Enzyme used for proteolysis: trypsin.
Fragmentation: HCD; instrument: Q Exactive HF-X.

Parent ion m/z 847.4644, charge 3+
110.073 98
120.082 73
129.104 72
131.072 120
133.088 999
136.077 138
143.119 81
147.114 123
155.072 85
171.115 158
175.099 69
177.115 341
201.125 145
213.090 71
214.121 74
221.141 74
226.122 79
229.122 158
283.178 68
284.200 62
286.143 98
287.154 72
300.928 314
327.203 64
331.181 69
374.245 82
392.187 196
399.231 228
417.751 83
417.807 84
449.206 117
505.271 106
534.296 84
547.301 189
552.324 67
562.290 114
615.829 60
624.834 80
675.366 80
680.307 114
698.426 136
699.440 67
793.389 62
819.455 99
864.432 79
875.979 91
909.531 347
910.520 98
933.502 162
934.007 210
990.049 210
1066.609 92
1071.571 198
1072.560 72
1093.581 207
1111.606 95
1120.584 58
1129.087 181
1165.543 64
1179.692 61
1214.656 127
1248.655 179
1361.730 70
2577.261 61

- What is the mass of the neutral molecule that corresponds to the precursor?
  2539.371 Da. Working: subtract the proton mass 1.00728 from the m/z, then multiply by 3.

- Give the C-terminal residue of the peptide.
  The residue is lysine (K).

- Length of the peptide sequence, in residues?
  22 amino acid residues.

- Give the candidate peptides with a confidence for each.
  1. LGLDYLDLYLIHW(+15.99)PNPAGVQVK (probable, 90%)

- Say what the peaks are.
  147.114 is y(1), 374.245 is y(3), 698.426 is y(7), 909.531 is y(9), 1111.606 is y(10), 1248.655 is y(11), 624.834 is y(11)²⁺, 1361.730 is y(12), 819.455 is y(14)²⁺, 875.979 is y(15)²⁺, 933.502 is y(16)²⁺, 990.049 is y(17)²⁺, 1071.571 is y(18)²⁺, 1129.087 is y(19)²⁺, 171.115 is b(2), 284.200 is b(3), 399.231 is b(4), 562.290 is b(5), 675.366 is b(6), 129.104 is y(1)-H2O, 1120.584 is y(19)-NH3²⁺, 143.119 is a(2), 534.296 is a(5), 226.122 is PAG internal, 286.143 is GLD internal, 327.203 is VQV internal, 392.187 is LDY internal, 449.206 is GLDY internal, 505.271 is LDYL internal, 110.073 is H immonium, 136.077 is Y immonium, 934.007 is y(16)²⁺ M+1

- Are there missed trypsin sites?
  Zero.

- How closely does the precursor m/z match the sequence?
  By calculation the m/z is 847.4564, which means an error of +9.4 ppm.